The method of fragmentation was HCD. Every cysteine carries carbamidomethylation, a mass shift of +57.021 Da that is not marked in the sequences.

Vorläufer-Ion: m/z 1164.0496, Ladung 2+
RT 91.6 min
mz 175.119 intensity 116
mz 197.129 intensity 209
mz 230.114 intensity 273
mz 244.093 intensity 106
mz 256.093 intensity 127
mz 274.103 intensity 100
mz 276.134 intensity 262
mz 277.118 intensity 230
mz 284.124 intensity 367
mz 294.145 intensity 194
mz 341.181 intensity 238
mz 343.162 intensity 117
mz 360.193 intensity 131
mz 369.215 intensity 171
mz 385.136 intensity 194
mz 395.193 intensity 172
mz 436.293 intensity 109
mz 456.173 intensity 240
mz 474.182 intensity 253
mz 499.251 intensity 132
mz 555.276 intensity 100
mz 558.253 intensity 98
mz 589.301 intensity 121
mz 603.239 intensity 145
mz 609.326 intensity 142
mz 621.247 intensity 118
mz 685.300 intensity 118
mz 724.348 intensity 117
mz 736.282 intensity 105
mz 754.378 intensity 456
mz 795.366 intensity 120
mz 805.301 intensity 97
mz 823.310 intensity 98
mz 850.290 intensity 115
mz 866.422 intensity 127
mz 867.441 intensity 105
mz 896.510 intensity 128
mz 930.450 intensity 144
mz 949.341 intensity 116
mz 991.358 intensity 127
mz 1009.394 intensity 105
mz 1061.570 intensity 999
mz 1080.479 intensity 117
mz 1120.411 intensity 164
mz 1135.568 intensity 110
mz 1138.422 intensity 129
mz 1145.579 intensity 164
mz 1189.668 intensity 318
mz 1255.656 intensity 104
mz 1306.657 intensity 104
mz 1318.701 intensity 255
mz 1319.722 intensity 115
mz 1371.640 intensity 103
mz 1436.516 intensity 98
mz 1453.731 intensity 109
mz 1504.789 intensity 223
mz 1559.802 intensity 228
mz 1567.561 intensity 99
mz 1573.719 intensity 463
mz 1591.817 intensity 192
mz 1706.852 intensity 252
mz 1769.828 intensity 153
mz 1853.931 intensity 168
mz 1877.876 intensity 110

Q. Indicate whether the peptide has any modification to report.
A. Yes: deamidation on N1.

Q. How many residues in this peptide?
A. Its length is 20 residues.

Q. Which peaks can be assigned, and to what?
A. 294.145 -> y2, 395.193 -> y3, 558.253 -> y4, 754.378 -> y6, 1061.570 -> y9, 1189.668 -> y10, 1318.701 -> y11, 1504.789 -> y12, 1591.817 -> y13, 1706.852 -> y14, 1853.931 -> y15, 274.103 -> b3, 474.182 -> b5, 621.247 -> b6, 736.282 -> b7, 823.310 -> b8, 1009.394 -> b9, 1138.422 -> b10, 1573.719 -> b14, 1769.828 -> b16, 276.134 -> y2-H2O, 277.118 -> y2-NH3, 256.093 -> b3-H2O, 385.136 -> b4-H2O, 456.173 -> b5-H2O, 603.239 -> b6-H2O, 805.301 -> b8-H2O, 1120.411 -> b10-H2O, 197.129 -> int. PV, 230.114 -> int. TQ, 360.193 -> int. PVY, 436.293 -> int. KPPL, 589.301 -> int. PVYTQ

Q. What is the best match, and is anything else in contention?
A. N(deam)GTEAFDSWEKPPLPVYTQF
Match probability: 0.99
Alternative assignments: -

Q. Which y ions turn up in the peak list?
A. y2, y3, y4, y6, y9, y10, y11, y12, y13, y14 and y15.

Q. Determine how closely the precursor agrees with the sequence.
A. From the calculated m/z, 1164.0470, an error of +2.3 ppm follows.

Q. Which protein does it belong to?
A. Lysosome membrane protein 2 (SCARB2, Q14108), residues 45 to 64.

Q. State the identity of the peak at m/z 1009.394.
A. The identity of the m/z 1009.394 peak is b9: the first 9 residues (NGTEAFDSW), charge 1+.